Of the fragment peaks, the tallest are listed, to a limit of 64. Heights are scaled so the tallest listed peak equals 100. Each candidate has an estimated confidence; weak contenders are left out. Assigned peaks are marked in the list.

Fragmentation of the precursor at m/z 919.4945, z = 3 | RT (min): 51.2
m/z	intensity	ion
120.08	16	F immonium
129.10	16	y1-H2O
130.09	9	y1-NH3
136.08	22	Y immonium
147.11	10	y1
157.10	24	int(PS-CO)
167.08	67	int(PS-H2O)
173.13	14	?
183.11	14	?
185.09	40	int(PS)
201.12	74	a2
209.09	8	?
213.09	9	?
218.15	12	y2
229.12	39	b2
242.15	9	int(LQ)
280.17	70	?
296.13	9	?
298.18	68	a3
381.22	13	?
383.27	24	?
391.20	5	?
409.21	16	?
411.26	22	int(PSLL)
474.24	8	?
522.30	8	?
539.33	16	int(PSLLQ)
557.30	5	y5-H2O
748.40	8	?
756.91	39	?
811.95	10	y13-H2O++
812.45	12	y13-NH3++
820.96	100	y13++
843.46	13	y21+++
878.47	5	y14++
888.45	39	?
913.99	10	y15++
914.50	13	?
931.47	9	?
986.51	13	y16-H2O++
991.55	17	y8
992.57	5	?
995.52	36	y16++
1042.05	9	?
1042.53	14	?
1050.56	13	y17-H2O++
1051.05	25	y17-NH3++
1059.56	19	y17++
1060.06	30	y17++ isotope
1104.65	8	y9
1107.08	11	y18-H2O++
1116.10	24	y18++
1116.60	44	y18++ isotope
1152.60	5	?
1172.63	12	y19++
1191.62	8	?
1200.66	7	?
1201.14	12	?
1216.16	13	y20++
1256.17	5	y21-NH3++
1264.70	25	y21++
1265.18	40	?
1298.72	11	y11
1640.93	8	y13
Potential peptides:
* VEPSLLQYADWRGHLFLREEVAK 0.99
Modifications: none
Elemental formula: C127H194N34O35
Calculated mass: 2755.4446 Da
Precursor mass error: +6.2 ppm
Bond coverage: 14 of 22
Protein match: 1-aminocyclopropane-1-carboxylate synthase-like protein 1 (ACCS, Q96QU6)
Species: Homo sapiens
Precursor neutral mass: 2755.462 Da
Order taken from the database: V1-E2, W11-R12, G13-H14, F16-V21

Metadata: The biological material was derived from Homo sapiens. Protease: trypsin. Fragmentation type: HCD.